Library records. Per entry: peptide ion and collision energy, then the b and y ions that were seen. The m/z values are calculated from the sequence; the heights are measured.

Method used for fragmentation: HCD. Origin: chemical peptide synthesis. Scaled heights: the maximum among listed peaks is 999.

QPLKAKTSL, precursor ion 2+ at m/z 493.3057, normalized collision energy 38
132.102	539	y1
219.134	999	y2
320.182	160	y3
324.208	90	y6++
339.203	70	b3
380.750	40	y7++
384.242	50	b7++
427.758	639	b8++
429.276	210	y8++
448.277	320	y4
519.314	480	y5
538.335	180	b5
647.409	490	y6
666.430	40	b6
760.493	270	y7
854.509	110	b8
857.545	30	y8

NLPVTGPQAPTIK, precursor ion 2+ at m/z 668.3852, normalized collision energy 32
147.113	140	y1
228.134	180	b2
260.197	40	y2
325.187	120	b3
361.245	20	y3
377.727	90	y7++
406.237	20	y8++
456.761	80	y9++
458.297	330	y4
525.303	10	b5
529.334	130	y5
554.822	669	y11++
611.364	30	y12++
754.446	300	y7
811.467	460	y8
912.515	999	y9
1011.583	180	y10
1108.636	779	y11

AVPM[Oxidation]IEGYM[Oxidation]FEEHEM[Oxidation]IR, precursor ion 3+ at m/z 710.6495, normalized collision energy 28
171.113	200	b2
175.119	67	y1
351.174	133	y5++
553.750	67	y8++
564.281	133	y4
627.268	67	y9++
701.340	200	y5
737.310	466	y11++
801.832	599	y12++
830.383	133	y6
858.374	999	y13++
931.892	200	y14++
959.425	133	y7
980.418	599	y15++
1106.494	133	y8

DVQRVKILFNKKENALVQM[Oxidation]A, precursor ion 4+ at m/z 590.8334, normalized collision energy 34
215.103	192	b2
237.090	616	y2
250.135	30	b4++
343.161	30	b3
363.716	61	b6++
365.149	61	y3
420.259	474	b7++
476.801	242	b8++
490.637	61	b12+++
499.262	141	b4
533.651	40	b13+++
550.335	61	b9++
571.665	61	b14+++
595.344	555	b15+++
598.331	192	b5
607.356	50	b10++
621.357	20	y16+++
633.039	999	b16+++
666.062	656	b17+++
671.404	111	b11++
708.748	151	b18+++
726.426	343	b6
735.451	30	b12++
799.972	20	b13++
839.510	141	b7
892.513	101	b15++
949.055	161	b16++
952.594	40	b8
998.589	91	b17++

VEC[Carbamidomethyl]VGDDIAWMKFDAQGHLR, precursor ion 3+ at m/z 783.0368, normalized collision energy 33
175.119	375	y1
229.118	659	b2
288.203	91	y2
389.149	522	b3
482.283	204	y4
536.288	91	y9++
610.342	68	y5
681.379	443	y6
694.848	204	y11++
730.367	363	y12++
786.909	318	y13++
796.406	397	y7
844.422	238	y14++
930.446	999	y16++
943.474	715	y8
979.981	590	y17++
1059.996	386	y18++
1071.569	477	y9
1202.610	601	y10
1388.689	307	y11